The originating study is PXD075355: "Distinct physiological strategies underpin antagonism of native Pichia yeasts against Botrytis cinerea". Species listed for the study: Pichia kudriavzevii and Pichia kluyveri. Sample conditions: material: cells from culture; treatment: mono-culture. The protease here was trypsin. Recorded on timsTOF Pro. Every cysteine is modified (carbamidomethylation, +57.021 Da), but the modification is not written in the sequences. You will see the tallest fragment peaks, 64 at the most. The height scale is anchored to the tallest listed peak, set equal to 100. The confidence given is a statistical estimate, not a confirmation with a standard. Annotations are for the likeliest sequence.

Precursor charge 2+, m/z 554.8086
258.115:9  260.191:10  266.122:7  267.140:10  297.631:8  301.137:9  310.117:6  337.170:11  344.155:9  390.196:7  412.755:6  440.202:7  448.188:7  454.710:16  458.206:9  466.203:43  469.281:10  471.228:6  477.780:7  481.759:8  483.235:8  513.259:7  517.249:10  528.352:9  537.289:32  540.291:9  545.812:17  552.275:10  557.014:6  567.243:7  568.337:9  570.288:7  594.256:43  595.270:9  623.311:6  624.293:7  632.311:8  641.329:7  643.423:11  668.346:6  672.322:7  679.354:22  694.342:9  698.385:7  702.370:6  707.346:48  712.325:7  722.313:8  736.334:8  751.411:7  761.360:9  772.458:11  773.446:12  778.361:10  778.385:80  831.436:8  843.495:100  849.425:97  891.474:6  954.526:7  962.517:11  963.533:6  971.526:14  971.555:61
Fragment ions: y6+ at 643.423 | y7+ at 772.458 | y8+ at 843.495 | y9+ at 971.555 | b2+ at 266.122 | b4+ at 466.203 | b5+ at 594.256 | b5++ at 297.631 | b6+ at 707.346 | b7+ at 778.385 | b8+ at 849.425 | b9+ at 962.517 | b9++ at 481.759 | y9-NH3+ at 954.526 | b4-H2O+ at 448.188 | b7-NH3+ at 761.360 | a6+ at 679.354 | precursor-H2O++ at 545.812
Call: HQAEQIAALK
How sure: very high, 99%
Molecular formula: C48H81N15O15 | Calculated mass: 1107.6037 Da | Error: -0.9 ppm | Matched intensity: 59% | Measured neutral mass: 1107.603 Da